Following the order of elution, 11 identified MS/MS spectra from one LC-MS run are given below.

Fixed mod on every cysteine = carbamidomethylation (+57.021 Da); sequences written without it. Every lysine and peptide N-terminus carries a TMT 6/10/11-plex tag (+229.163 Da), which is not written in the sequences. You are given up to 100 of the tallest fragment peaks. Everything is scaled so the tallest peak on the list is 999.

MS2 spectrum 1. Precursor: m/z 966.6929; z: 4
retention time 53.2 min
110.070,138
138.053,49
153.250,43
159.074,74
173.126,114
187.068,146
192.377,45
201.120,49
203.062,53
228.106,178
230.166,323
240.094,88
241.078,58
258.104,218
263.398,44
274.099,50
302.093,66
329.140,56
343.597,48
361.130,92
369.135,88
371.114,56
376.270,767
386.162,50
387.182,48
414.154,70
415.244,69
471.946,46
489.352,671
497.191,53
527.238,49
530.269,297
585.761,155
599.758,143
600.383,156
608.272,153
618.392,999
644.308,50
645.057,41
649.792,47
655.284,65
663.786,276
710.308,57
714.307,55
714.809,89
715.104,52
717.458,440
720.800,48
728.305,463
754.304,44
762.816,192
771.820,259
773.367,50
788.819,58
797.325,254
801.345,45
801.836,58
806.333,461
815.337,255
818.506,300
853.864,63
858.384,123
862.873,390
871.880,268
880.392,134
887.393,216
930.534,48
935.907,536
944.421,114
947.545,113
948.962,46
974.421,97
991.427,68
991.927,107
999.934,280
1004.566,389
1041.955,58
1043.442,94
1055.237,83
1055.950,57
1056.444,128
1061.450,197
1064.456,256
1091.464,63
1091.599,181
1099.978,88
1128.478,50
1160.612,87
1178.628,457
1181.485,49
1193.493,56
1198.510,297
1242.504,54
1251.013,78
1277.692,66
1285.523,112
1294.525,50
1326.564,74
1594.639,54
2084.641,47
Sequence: GQDNQDSSHQESSLQQEAGEDSVSSGETVELK
Probability: 99%
Calculated monoisotopic mass: 3862.7983 Da
Mass error: -14.4 ppm
Organism: Mus musculus
Explained peaks: 376.27 y1 | 489.35 y2 | 618.39 y3 | 717.46 y4 | 818.51 y5 | 947.55 y6 | 1004.57 y7 | 1091.60 y8 | 1178.63 y9 | 1277.69 y10 | 415.24 b2 | 530.27 b3 | 644.31 b4 | 887.39 b6 | 974.42 b7 | 1061.45 b8 | 1198.51 b9 | 599.76 b9(2+) | 1326.56 b10 | 663.79 b10(2+) | 728.31 b11(2+) | 771.82 b12(2+) | 815.34 b13(2+) | 871.88 b14(2+) | 935.91 b15(2+) | 999.93 b16(2+) | 1064.46 b17(2+) | 1099.98 b18(2+) | 1128.48 b19(2+) | 600.38 y3-H2O | 1160.61 y9-H2O | 1043.44 b8-H2O | 1181.49 b9-NH3 | 762.82 b12-H2O(2+) | 806.33 b13-H2O(2+) | 862.87 b14-H2O(2+) | 991.43 b16-NH3(2+) | 1055.95 b17-NH3(2+) | 1091.46 b18-NH3(2+) | 1285.52 b22-NH3(2+) | 159.07 int. GE-CO | 173.13 int. SL-CO | 187.07 int. GE | 201.12 int. SL | 203.06 int. DS | 240.09 int. QE-H2O | 258.10 int. QE | 274.10 int. SGE | 302.09 int. GED | 329.14 int. QEA | 361.13 int. SSGE | 386.16 int. QQE | 387.18 int. GETV | 110.07 immonium H | 230.17 cleaved tag | 991.93 b16-NH3(2+) iso1 | 1056.44 b17-NH3(2+) iso1

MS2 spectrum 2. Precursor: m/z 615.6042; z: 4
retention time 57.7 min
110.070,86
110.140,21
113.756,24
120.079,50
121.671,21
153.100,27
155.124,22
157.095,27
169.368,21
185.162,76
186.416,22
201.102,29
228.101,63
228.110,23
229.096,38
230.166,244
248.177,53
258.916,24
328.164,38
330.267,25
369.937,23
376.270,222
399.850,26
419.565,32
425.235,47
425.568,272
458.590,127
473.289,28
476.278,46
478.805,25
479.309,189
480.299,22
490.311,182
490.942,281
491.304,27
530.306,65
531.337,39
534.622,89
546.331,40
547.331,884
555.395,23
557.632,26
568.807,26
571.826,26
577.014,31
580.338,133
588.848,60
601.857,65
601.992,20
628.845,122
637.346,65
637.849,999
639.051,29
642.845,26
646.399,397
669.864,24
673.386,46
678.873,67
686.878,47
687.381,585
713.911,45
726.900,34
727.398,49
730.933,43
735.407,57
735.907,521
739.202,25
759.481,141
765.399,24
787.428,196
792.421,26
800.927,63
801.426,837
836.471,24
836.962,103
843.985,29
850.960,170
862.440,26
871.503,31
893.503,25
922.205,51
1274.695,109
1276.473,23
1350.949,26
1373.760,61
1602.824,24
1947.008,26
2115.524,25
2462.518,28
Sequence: RVKDSDDVPMVLVGNK
Probability: 99%
Calculated monoisotopic mass: 2458.4186 Da
Mass error: -12.6 ppm
Explained peaks: 376.27 y1 | 490.31 y2 | 547.33 y3 | 646.40 y4 | 759.48 y5 | 479.31 b4(2+) | 580.34 b6(2+) | 1274.70 b7 | 637.85 b7(2+) | 425.57 b7(3+) | 1373.76 b8 | 687.38 b8(2+) | 458.59 b8(3+) | 735.91 b9(2+) | 490.94 b9(3+) | 801.43 b10(2+) | 534.62 b10(3+) | 850.96 b11(2+) | 473.29 y2-NH3 | 530.31 y3-NH3 | 571.83 b6-NH3(2+) | 628.85 b7-H2O(2+) | 678.87 b8-NH3(2+) | 726.90 b9-H2O(2+) | 727.40 b9-NH3(2+) | 792.42 b10-H2O(2+) | 157.10 int. VG | 201.10 int. PM-CO | 229.10 int. PM | 328.16 int. VPM | 230.17 cleaved tag

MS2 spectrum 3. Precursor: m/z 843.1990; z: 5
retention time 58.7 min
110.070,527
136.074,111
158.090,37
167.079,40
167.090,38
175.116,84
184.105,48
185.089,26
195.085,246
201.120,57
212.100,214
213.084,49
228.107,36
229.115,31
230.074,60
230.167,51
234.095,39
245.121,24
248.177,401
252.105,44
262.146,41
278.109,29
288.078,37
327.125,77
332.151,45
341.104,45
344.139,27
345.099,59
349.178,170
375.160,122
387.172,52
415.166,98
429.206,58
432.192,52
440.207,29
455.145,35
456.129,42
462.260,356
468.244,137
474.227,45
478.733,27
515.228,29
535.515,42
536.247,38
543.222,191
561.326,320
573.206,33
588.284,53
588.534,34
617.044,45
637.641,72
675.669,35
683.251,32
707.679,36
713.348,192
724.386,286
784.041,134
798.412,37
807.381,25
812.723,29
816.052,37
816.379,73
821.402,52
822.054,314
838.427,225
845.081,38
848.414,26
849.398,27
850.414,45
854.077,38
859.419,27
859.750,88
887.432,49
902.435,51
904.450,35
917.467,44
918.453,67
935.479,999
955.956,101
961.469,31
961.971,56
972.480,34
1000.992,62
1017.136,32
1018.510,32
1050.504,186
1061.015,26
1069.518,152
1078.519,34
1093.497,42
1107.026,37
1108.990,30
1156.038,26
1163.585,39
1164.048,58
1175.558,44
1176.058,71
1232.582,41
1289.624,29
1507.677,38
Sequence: HGGYQPSDEHKTDLNPDNLQGGDDLDPNYVLSSR
Probability: 99%
Calculated monoisotopic mass: 4211.0198 Da
Mass error: -14.5 ppm
Organism: Mus musculus
Explained peaks: 175.12 y1 | 262.15 y2 | 349.18 y3 | 462.26 y4 | 561.33 y5 | 724.39 y6 | 838.43 y7 | 935.48 y8 | 468.24 y8(2+) | 1050.50 y9 | 1163.59 y10 | 1507.68 y14 | 478.73 b7(2+) | 536.25 b8(2+) | 955.96 b13(2+) | 637.64 b13(3+) | 1069.52 b15(2+) | 713.35 b15(3+) | 1175.56 b17(2+) | 784.04 b17(3+) | 1232.58 b18(2+) | 822.05 b18(3+) | 859.75 b19(3+) | 902.44 b20(3+) | 1017.14 b24(3+) | 158.09 y1-NH3 | 245.12 y2-NH3 | 332.15 y3-NH3 | 821.40 y7-NH3 | 917.47 y8-H2O | 918.45 y8-NH3 | 1061.02 b15-NH3(2+) | 167.08 int. PS-H2O | 184.11 int. NP-CO | 185.09 int. PS | 201.12 int. LS | 212.10 int. NP | 213.08 int. PD | 229.12 int. DL | 230.07 int. DN | 278.11 int. NY | 288.08 int. GDD | 327.13 int. NPD | 344.14 int. DDL | 345.10 int. GGDD | 375.16 int. PNY | 440.21 int. DLNP | 474.23 int. PNYV | 110.07 immonium H | 136.07 immonium Y | 230.17 cleaved tag | 1176.06 b17(2+) iso1

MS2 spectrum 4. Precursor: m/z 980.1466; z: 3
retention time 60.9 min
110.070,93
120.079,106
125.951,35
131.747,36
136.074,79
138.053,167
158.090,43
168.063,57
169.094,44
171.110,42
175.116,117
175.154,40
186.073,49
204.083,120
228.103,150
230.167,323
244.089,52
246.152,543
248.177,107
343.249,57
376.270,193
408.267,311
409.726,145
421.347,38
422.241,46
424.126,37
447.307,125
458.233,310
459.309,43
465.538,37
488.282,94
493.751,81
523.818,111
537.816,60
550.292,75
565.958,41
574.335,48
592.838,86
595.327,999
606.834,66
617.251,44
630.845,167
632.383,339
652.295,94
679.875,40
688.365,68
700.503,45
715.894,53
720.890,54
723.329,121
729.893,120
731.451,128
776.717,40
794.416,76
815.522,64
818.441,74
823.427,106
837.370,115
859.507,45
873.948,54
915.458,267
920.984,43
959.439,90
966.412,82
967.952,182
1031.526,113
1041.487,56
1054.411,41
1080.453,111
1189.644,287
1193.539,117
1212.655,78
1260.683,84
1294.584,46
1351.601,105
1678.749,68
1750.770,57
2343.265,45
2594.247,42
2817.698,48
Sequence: IKDCVDAPTEGTLNENASFGDAR
Probability: 99%
Calculated monoisotopic mass: 2937.4544 Da
Mass error: -12.4 ppm
Organism: Mus musculus
Explained peaks: 175.12 y1 | 246.15 y2 | 652.30 y6 | 723.33 y7 | 837.37 y8 | 966.41 y9 | 1080.45 y10 | 1193.54 y11 | 1294.58 y12 | 1351.60 y13 | 1678.75 y16 | 343.25 b1 | 700.50 b2 | 815.52 b3 | 408.27 b3(2+) | 488.28 b4(2+) | 537.82 b5(2+) | 1189.64 b6 | 595.33 b6(2+) | 1260.68 b7 | 630.85 b7(2+) | 729.89 b9(2+) | 794.42 b10(2+) | 158.09 y1-NH3 | 720.89 b9-H2O(2+) | 920.98 b13-H2O(2+) | 169.09 int. AP | 244.09 int. NE | 120.08 immonium F | 230.17 cleaved tag

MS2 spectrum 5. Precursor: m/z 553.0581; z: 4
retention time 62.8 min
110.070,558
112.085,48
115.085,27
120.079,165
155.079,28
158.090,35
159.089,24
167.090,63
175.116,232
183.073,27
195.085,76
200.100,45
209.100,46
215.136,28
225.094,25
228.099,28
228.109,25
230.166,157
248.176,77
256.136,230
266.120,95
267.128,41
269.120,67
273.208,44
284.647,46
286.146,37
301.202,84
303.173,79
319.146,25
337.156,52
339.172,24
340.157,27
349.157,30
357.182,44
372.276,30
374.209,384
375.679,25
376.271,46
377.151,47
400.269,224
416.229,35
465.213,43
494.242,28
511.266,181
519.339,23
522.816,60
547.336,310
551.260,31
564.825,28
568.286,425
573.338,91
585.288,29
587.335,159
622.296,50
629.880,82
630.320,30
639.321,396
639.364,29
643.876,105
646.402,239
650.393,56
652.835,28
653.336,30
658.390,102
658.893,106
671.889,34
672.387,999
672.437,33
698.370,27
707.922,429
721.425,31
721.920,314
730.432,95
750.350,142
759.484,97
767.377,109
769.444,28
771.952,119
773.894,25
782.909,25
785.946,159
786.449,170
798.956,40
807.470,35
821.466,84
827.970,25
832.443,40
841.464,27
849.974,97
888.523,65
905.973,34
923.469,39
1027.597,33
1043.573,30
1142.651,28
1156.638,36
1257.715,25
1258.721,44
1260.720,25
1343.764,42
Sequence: AVFVLERELGVQAGHAQR
Probability: 99%
Calculated monoisotopic mass: 2208.2330 Da
Mass error: -13.4 ppm
Organism: Mus musculus
Explained peaks: 175.12 y1 | 303.17 y2 | 374.21 y3 | 511.27 y4 | 256.14 y4(2+) | 568.29 y5 | 284.65 y5(2+) | 639.32 y6 | 767.38 y7 | 923.47 y9 | 301.20 b1 | 400.27 b2 | 547.34 b3 | 646.40 b4 | 759.48 b5 | 888.52 b6 | 522.82 b7(2+) | 587.34 b8(2+) | 643.88 b9(2+) | 1343.76 b10 | 672.39 b10(2+) | 721.92 b11(2+) | 785.95 b12(2+) | 821.47 b13(2+) | 849.97 b14(2+) | 158.09 y1-NH3 | 286.15 y2-NH3 | 357.18 y3-NH3 | 494.24 y4-NH3 | 551.26 y5-NH3 | 622.30 y6-NH3 | 750.35 y7-NH3 | 375.68 y7-NH3(2+) | 652.84 y12-NH3(2+) | 773.89 y14-NH3(2+) | 1027.60 b7-NH3 | 1156.64 b8-NH3 | 841.46 b14-NH3(2+) | 273.21 a1 | 372.28 a2 | 519.34 a3 | 167.09 int. GH-CO | 195.09 int. GH | 200.10 int. QA | 209.10 int. HA | 266.12 int. AGH | 337.16 int. HAQ | 110.07 immonium H | 112.09 immonium R-NH3 | 120.08 immonium F | 230.17 cleaved tag | 653.34 y12-NH3(2+) iso1 | 786.45 b12(2+) iso1

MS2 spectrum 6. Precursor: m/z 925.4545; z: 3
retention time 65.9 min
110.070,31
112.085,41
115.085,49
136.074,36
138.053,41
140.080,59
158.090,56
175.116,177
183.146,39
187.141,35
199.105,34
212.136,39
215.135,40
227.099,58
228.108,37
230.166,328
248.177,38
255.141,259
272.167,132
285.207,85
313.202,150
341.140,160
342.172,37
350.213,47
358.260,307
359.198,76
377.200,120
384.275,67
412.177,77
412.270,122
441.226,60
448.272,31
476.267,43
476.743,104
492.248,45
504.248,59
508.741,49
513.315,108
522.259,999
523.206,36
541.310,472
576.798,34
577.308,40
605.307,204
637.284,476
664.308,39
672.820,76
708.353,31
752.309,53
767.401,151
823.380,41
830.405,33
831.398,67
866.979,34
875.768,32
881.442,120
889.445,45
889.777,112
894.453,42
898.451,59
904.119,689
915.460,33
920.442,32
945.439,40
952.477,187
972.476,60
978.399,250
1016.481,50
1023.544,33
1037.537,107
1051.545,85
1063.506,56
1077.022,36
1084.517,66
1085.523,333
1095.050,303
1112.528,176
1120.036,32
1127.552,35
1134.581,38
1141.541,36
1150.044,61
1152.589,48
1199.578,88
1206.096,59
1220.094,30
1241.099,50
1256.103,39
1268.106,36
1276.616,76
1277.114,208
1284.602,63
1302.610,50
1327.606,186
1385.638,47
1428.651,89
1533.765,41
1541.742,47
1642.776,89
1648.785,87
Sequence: M[+15.9949]VEPENAVTITPLRPEDDYSPR
Probability: 99%
Calculated monoisotopic mass: 2773.3796 Da
Mass error: -13.6 ppm
Organism: Mus musculus
Explained peaks: 175.12 y1 | 272.17 y2 | 359.20 y3 | 522.26 y4 | 637.28 y5 | 752.31 y6 | 978.40 y8 | 672.82 y11(2+) | 830.41 y14(2+) | 915.46 y16(2+) | 972.48 y17(2+) | 1085.52 y19(2+) | 1150.04 y20(2+) | 1199.58 y21(2+) | 377.20 b1 | 476.27 b2 | 605.31 b3 | 831.40 b5 | 945.44 b6 | 1016.48 b7 | 158.09 y1-NH3 | 255.14 y2-NH3 | 342.17 y3-NH3 | 504.25 y4-H2O | 1327.61 y11-NH3 | 664.31 y11-NH3(2+) | 1428.65 y12-NH3 | 1541.74 y13-NH3 | 1642.78 y14-NH3 | 1141.54 y20-NH3(2+) | 412.27 b2-CH4SO | 541.31 b3-CH4SO | 767.40 b5-CH4SO | 881.44 b6-CH4SO | 952.48 b7-CH4SO | 1051.55 b8-CH4SO | 1152.59 b9-CH4SO | 448.27 a2 | 577.31 a3 | 904.12 precursor-CH4SO(3+) | 187.14 int. TI-CO | 199.11 int. TP | 215.14 int. TI | 227.10 int. EP | 341.14 int. PEN | 412.18 int. PENA | 708.35 int. PLRPED | 112.09 immonium R-NH3 | 136.07 immonium Y | 230.17 cleaved tag

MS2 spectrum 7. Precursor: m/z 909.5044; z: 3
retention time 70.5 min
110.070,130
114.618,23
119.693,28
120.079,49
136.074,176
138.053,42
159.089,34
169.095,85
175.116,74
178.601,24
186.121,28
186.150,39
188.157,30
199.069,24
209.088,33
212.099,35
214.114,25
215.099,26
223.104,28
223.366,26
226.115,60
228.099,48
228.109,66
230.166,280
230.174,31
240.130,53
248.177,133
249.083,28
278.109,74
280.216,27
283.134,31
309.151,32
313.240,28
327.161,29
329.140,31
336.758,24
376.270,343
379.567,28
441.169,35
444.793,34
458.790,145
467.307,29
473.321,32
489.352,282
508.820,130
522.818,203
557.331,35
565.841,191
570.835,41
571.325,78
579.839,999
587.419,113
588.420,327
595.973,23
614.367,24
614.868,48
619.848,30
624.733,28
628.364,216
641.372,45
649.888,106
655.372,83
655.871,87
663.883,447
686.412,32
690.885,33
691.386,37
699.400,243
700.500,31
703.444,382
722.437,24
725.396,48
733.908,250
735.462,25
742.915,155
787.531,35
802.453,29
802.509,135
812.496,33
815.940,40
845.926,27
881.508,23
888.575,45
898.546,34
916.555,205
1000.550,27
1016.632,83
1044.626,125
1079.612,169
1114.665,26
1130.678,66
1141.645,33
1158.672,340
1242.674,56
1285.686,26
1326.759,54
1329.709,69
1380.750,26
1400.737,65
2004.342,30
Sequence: KLSEQNPAASYYNVDVLK
Probability: 99%
Calculated monoisotopic mass: 2725.5259 Da
Mass error: -12.7 ppm
Organism: Mus musculus
Explained peaks: 376.27 y1 | 489.35 y2 | 588.42 y3 | 703.44 y4 | 802.51 y5 | 916.56 y6 | 1079.61 y7 | 1242.67 y8 | 1329.71 y9 | 1400.74 y10 | 587.42 b1 | 700.50 b2 | 787.53 b3 | 458.79 b4(2+) | 1044.63 b5 | 522.82 b5(2+) | 1158.67 b6 | 579.84 b6(2+) | 628.36 b7(2+) | 1326.76 b8 | 663.88 b8(2+) | 699.40 b9(2+) | 742.92 b10(2+) | 686.41 y4-NH3 | 898.55 y6-H2O | 1141.65 b6-NH3 | 570.84 b6-H2O(2+) | 571.33 b6-NH3(2+) | 619.85 b7-NH3(2+) | 655.37 b8-NH3(2+) | 690.89 b9-NH3(2+) | 733.91 b10-H2O(2+) | 815.94 b11-NH3(2+) | 1016.63 a5 | 1130.68 a6 | 169.10 int. PA | 186.12 int. NV-CO | 212.10 int. NP | 214.11 int. NV | 215.10 int. VD | 240.13 int. PAA | 278.11 int. YN | 283.13 int. NPA | 327.16 int. PAAS | 329.14 int. NVD | 441.17 int. YYN | 136.07 immonium Y | 230.17 cleaved tag | 655.87 b8-NH3(2+) iso1 | 691.39 b9-NH3(2+) iso1

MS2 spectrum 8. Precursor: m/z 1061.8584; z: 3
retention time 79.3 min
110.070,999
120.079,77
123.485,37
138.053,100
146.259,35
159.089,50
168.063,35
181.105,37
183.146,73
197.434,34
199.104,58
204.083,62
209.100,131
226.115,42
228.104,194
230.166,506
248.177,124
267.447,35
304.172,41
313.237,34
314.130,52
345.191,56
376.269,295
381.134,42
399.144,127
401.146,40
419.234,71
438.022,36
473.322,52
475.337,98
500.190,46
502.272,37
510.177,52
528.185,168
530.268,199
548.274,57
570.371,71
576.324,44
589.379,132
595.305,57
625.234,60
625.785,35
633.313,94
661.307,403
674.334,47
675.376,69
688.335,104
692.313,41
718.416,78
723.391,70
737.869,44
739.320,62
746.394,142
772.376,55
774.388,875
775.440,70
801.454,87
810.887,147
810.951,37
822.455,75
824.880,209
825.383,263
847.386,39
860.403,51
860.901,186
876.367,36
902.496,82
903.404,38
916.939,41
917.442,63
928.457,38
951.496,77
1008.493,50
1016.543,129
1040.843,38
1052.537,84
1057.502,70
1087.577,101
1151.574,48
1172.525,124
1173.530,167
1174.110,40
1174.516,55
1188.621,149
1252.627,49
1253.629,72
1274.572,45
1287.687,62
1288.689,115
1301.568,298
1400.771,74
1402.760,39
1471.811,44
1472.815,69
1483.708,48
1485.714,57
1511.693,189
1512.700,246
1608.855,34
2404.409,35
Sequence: DGQMLPGEDEPLHALVTANTM[+15.9949]ENVK
Probability: 99%
Calculated monoisotopic mass: 3182.5993 Da
Mass error: -14.4 ppm
Organism: Mus musculus
Explained peaks: 376.27 y1 | 475.34 y2 | 589.38 y3 | 718.42 y4 | 1151.57 y8 | 1252.63 y9 | 345.19 b1 | 530.27 b3 | 661.31 b4 | 774.39 b5 | 928.46 b7 | 1057.50 b8 | 1172.53 b9 | 1301.57 b10 | 1511.69 b12 | 824.88 b13(2+) | 860.40 b14(2+) | 916.94 b15(2+) | 801.45 y5-CH4SO | 902.50 y6-CH4SO | 1016.54 y7-CH4SO | 1087.58 y8-CH4SO | 1188.62 y9-CH4SO | 1287.69 y10-CH4SO | 1400.77 y11-CH4SO | 1471.81 y12-CH4SO | 1608.86 y13-CH4SO | 1253.63 y21-NH3(2+) | 1008.49 b17-NH3(2+) | 502.27 a3 | 633.31 a4 | 746.39 a5 | 1483.71 a12 | 399.14 int. PGED | 419.23 int. PLHA | 528.19 int. PGEDE | 625.23 int. PGEDEP | 110.07 immonium H | 230.17 cleaved tag | 825.38 b13(2+) iso1 | 917.44 b15(2+) iso1 | 1173.53 b9 iso1 | 1472.82 y12-CH4SO iso1 | 1512.70 b12 iso1

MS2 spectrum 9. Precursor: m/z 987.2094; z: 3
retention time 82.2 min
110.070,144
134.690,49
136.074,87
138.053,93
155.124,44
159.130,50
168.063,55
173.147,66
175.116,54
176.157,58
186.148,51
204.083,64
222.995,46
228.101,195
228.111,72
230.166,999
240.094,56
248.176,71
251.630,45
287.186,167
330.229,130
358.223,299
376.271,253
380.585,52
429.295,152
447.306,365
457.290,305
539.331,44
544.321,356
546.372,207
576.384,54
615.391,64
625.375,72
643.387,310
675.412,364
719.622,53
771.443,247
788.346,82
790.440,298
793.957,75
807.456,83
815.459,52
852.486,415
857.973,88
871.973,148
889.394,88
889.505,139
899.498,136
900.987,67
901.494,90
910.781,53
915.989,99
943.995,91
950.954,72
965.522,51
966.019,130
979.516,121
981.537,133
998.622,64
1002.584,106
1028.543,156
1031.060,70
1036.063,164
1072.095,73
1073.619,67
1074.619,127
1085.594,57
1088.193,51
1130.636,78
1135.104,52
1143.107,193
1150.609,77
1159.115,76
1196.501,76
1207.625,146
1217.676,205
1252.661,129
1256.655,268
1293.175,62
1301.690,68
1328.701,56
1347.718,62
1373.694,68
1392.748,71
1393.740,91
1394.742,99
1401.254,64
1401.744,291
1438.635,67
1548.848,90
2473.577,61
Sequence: GAVSVQQELDKESGALVDEVAK
Probability: 99%
Calculated monoisotopic mass: 2958.6482 Da
Mass error: -14.1 ppm
Organism: Mus musculus
Explained peaks: 376.27 y1 | 447.31 y2 | 546.37 y3 | 675.41 y4 | 790.44 y5 | 889.51 y6 | 1002.58 y7 | 1073.62 y8 | 1130.64 y9 | 1217.68 y10 | 852.49 y12(2+) | 1031.06 y15(2+) | 1159.12 y17(2+) | 1301.69 y20(2+) | 287.19 b1 | 358.22 b2 | 457.29 b3 | 544.32 b4 | 643.39 b5 | 771.44 b6 | 899.50 b7 | 1028.54 b8 | 1256.66 b10 | 807.46 b11(2+) | 871.97 b12(2+) | 944.00 b14(2+) | 979.52 b15(2+) | 1036.06 b16(2+) | 1085.59 b17(2+) | 1143.11 b18(2+) | 1207.63 b19(2+) | 1328.70 y11-H2O | 900.99 y13-H2O(2+) | 901.49 y13-NH3(2+) | 1150.61 y17-NH3(2+) | 1293.18 y20-NH3(2+) | 625.38 b5-H2O | 330.23 a2 | 429.30 a3 | 615.39 a5 | 981.54 precursor-NH3(3+) | 230.17 cleaved tag

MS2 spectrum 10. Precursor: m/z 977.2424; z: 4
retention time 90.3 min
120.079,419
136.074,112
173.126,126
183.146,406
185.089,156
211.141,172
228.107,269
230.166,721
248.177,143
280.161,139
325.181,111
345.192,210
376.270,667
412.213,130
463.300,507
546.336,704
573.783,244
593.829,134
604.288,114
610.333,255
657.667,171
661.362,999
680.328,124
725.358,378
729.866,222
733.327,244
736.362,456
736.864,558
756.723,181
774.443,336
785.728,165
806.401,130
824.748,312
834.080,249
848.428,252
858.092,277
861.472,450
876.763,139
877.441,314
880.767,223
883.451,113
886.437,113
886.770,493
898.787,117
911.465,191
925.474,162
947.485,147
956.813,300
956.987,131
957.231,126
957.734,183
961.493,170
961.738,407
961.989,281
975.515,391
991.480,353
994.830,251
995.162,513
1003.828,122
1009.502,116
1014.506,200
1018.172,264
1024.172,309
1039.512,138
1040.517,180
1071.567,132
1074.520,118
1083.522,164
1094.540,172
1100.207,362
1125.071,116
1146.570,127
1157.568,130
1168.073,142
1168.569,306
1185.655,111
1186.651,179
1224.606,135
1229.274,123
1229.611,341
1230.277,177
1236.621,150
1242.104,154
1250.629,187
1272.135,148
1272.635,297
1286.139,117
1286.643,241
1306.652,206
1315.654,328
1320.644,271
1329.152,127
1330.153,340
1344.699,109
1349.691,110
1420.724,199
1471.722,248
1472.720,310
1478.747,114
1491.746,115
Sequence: DCVEGSLRPLDRPICPSLGFASPLNSLDM[+15.9949]SK
Probability: 90%
Calculated monoisotopic mass: 3904.9891 Da
Mass error: -12.4 ppm
Organism: Mus musculus
Explained peaks: 376.27 y1 | 463.30 y2 | 610.33 y3 | 725.36 y4 | 925.47 y6 | 1039.51 y7 | 806.40 y13(2+) | 345.19 b1 | 604.29 b3 | 733.33 b4 | 573.78 b8(2+) | 1471.72 b11 | 736.36 b11(2+) | 1329.15 b22(2+) | 886.44 b22(3+) | 546.34 y3-CH4SO | 661.36 y4-CH4SO | 774.44 y5-CH4SO | 861.47 y6-CH4SO | 975.52 y7-CH4SO | 1185.66 y9-CH4SO | 1168.07 b19-NH3(2+) | 1320.64 b22-NH3(2+) | 325.18 int. PLN | 412.21 int. SPLN | 120.08 immonium F | 230.17 cleaved tag | 736.86 b11(2+) iso1 | 1040.52 y7 iso1 | 1168.57 b19-NH3(2+) iso1 | 1472.72 b11 iso1

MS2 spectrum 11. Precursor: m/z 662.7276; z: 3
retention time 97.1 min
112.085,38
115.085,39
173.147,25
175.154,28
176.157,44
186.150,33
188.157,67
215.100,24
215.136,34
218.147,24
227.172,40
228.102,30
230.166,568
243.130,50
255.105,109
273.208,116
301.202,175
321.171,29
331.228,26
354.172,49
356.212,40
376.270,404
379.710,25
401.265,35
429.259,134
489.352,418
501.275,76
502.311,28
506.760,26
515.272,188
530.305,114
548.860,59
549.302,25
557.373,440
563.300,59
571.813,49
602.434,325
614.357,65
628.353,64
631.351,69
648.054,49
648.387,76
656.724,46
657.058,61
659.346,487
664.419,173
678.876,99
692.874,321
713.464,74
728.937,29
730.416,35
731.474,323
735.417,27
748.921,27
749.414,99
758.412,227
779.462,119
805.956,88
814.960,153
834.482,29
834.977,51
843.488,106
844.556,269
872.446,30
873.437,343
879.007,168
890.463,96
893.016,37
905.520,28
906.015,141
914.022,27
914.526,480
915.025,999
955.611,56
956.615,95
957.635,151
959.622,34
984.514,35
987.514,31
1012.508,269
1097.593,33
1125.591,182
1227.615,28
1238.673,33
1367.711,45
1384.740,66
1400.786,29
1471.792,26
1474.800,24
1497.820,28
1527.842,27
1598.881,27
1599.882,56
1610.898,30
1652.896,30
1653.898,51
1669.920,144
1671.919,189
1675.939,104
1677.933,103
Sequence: AQTEVDRLLEILK
Probability: 99%
Calculated monoisotopic mass: 1985.1927 Da
Mass error: -15.9 ppm
Organism: Mus musculus
Explained peaks: 376.27 y1 | 489.35 y2 | 602.43 y3 | 731.47 y4 | 844.56 y5 | 957.64 y6 | 557.37 y7(2+) | 664.42 y9(2+) | 728.94 y10(2+) | 779.46 y11(2+) | 843.49 y12(2+) | 301.20 b1 | 429.26 b2 | 530.31 b3 | 659.35 b4 | 758.41 b5 | 873.44 b6 | 515.27 b7(2+) | 571.81 b8(2+) | 628.35 b9(2+) | 1384.74 b10 | 692.87 b10(2+) | 1497.82 b11 | 749.41 b11(2+) | 1610.90 b12 | 805.96 b12(2+) | 713.46 y4-H2O | 548.86 y7-NH3(2+) | 834.48 y12-H2O(2+) | 834.98 y12-NH3(2+) | 1012.51 b7-NH3 | 506.76 b7-NH3(2+) | 1125.59 b8-NH3 | 563.30 b8-NH3(2+) | 1238.67 b9-NH3 | 1367.71 b10-NH3 | 273.21 a1 | 401.27 a2 | 502.31 a3 | 631.35 a4 | 730.42 a5 | 656.72 precursor-H2O(3+) | 657.06 precursor-NH3(3+) | 215.10 int. VD | 215.14 int. LE-CO | 227.17 int. LL | 243.13 int. LE | 356.21 int. LLE | 112.09 immonium R-NH3 | 230.17 cleaved tag

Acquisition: Organism(s): Mus musculus. Conditions of this sample: run type: fraction series; material: striatum; mixed conditions: vehicle + L-dopa and sitagliptin + L-dopa; fraction: fraction 11. The sample was digested using trypsin. The instrument in this experiment was Orbitrap Exploris 240; ions were fragmented by HCD.